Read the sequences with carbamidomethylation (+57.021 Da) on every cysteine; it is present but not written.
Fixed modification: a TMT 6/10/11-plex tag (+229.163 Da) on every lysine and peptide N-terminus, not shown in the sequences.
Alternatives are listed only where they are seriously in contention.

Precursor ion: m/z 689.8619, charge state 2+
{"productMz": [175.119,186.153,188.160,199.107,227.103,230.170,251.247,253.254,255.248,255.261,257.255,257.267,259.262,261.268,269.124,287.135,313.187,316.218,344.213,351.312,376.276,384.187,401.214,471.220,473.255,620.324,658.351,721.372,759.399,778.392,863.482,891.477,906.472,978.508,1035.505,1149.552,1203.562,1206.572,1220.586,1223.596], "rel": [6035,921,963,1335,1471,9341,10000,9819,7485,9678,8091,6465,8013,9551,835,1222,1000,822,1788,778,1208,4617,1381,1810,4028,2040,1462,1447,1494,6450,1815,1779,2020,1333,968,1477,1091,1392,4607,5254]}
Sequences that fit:
  NEFTGISPER, 99%
Modifications: only the fixed ones; Elemental formula: C57[13C]4H96N15[15N]O20; Monoisotopic mass: 1377.7091 Da; Precursor mass error: +0.1 ppm; Cleavages seen: 8 of 9; Precursor neutral mass: 1377.709 Da; Order not shown by the fragments: P8-E9
Peak assignments: y(1) (175.12); cleaved tag (230.17); y(2)-NH3 (287.14); a(1) (316.22); b(1) (344.21); y(3)-NH3 (384.19); y(3) (401.21); y(4)-NH3 (471.22); b(2) (473.26); b(3) (620.32); y(6) (658.35); b(4) (721.37); y(7) (759.40); b(5) (778.39); a(6) (863.48); b(6) (891.48); y(8) (906.47); b(7) (978.51); y(9) (1035.51)

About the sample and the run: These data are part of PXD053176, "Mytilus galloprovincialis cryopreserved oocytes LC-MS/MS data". Biological source: Mytilus galloprovincialis. The digest was prepared with trypsin. What were the spectra measured on? LTQ Orbitrap Elite.